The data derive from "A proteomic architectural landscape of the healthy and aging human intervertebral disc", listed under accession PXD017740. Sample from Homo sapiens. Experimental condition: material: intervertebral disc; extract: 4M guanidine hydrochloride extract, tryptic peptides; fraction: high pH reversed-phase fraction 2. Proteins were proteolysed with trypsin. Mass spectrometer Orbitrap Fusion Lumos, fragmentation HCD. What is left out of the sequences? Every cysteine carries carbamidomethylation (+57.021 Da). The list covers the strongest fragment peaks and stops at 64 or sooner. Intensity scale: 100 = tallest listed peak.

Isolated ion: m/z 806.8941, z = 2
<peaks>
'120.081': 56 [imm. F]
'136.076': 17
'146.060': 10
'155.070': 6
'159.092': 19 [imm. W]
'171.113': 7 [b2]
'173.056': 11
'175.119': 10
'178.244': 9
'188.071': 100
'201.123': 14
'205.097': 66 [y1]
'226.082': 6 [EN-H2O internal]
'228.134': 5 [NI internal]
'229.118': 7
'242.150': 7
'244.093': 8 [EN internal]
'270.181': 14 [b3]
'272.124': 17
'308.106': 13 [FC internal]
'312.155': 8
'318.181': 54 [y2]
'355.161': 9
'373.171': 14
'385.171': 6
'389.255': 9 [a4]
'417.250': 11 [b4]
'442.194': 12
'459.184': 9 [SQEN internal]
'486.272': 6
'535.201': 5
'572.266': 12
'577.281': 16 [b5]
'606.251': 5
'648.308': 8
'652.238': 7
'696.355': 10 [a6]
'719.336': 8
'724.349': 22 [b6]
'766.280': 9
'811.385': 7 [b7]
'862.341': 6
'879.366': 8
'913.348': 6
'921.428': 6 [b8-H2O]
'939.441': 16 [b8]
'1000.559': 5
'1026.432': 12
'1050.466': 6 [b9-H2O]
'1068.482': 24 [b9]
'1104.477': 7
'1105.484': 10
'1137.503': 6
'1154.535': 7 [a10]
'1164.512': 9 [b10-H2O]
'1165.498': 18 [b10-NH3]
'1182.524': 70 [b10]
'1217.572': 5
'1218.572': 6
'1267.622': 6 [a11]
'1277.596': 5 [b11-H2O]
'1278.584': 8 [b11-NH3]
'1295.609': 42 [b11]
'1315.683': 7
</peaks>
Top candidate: LGVFCFSQENIIW
Reliability: 0.99
Alternative assignments: none
PTMs: only the fixed ones | Chemical formula: C76H109N17O20S | Calculated mass: 1611.7756 Da | Precursor error: -1.2 ppm | Share of listed intensity explained: 58%